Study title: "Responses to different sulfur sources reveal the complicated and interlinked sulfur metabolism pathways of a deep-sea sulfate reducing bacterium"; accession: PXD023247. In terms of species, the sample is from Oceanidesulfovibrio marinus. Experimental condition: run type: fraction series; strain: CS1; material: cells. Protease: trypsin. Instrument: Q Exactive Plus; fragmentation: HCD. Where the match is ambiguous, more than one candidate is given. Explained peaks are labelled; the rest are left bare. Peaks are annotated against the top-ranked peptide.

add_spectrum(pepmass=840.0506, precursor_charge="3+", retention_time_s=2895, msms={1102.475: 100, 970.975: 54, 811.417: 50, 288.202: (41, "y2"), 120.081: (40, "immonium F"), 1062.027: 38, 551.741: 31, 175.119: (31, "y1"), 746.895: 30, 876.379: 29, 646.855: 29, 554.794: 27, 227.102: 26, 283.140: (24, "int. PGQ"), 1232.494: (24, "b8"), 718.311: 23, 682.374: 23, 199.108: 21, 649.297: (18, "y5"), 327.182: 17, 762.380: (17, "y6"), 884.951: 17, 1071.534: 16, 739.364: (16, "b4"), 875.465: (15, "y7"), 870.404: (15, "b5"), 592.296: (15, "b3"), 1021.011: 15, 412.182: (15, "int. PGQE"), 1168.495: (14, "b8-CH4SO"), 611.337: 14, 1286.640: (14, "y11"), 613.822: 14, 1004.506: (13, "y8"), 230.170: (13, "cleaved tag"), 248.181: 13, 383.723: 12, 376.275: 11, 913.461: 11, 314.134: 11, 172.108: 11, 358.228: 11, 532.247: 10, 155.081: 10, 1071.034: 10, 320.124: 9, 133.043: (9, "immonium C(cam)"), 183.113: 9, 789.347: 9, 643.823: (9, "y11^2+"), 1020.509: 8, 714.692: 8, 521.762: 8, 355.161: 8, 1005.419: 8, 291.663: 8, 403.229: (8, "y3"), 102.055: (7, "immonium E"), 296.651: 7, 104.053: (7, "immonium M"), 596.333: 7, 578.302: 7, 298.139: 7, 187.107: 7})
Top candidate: [TMT6plex]-TNM[Oxidation]FMC[Carbamidomethyl]SDPGQELIMDDLR, confident, 99%
Chemical formula: C101[13C]4H169N26[15N]O36S4
Error: +3.5 ppm
Intensity explained: 32%
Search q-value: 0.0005